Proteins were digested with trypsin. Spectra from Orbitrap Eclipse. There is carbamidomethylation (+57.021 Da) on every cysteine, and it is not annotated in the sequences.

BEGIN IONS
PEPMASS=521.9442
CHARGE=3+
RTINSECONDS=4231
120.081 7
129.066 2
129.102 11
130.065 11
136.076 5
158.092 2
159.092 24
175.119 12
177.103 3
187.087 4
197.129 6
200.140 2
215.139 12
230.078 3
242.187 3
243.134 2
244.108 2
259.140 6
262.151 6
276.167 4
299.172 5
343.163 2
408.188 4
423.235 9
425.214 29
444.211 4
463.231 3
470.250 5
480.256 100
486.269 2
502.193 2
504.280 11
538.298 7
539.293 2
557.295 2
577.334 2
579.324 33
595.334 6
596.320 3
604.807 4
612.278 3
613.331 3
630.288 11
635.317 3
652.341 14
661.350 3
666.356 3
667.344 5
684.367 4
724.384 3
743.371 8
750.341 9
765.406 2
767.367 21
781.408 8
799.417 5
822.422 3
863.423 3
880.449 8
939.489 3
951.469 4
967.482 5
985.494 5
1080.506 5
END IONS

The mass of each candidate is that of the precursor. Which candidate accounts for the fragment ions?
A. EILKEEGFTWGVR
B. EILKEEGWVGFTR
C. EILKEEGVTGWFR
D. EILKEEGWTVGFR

B.

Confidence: secure
Ion assignments:
120.081 imm. F
158.092 y1-NH3
159.092 imm. W
175.119 y1
215.139 a2
242.187 int. LK
243.134 b2
244.108 int. GW
259.140 y2-NH3
276.167 y2
423.235 y3
444.211 int. KEEG
463.231 y4-NH3
480.256 y4
502.193 int. EEGW
579.324 y5
604.807 y10++
652.341 y11-H2O++
661.350 y11++
724.384 b6-H2O
765.406 y6
781.408 b7-H2O
799.417 b7
822.422 y7
951.469 y8
967.482 b8-H2O
985.494 b8
1080.506 y9
Probably mixed in: IGQLNSAIDNIYSR, 3+, precursor 521.94. Ions: y2 262.151, b3 299.172, y3 425.214, y4 538.298, b6 613.331, b7 684.367, y6 767.367, y7 880.449